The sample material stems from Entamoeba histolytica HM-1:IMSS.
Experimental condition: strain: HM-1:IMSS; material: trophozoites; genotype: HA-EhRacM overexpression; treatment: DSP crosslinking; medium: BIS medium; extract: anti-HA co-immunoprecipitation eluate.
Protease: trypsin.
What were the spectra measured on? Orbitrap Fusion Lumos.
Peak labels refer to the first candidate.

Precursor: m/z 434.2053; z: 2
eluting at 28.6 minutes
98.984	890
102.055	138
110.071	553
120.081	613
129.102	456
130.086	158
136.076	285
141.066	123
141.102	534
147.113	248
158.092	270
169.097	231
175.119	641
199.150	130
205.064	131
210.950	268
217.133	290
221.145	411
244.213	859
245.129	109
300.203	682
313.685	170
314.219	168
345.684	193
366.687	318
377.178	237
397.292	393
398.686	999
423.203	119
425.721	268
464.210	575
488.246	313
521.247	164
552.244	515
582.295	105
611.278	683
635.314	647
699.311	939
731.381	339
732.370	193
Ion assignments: 102.055 [imm E]; 120.081 [imm F]; 141.102 [a2]; 158.092 [y1-NH3]; 169.097 [b2]; 175.119 [y1]; 366.687 [y6-CH4SO²⁺]; 398.686 [y6²⁺]; 423.203 [y3]; 488.246 [y4-CH4SO]; 552.244 [y4]; 635.314 [y5-CH4SO]; 699.311 [y5]; 732.370 [y6-CH4SO]
Match: APFEM[+15.9949]TR
Posterior probability: 0.99
Precursor error: +0.5 ppm | Matched intensity: 42% | Cleavages seen: 5 of 6 | Protein match: ER membrane protein complex subunit 1 (EHI_096250, C4LWD8) | Species: Entamoeba histolytica | Neutral mass: 866.396 Da | Order not fixed by the main ion series: M5-T6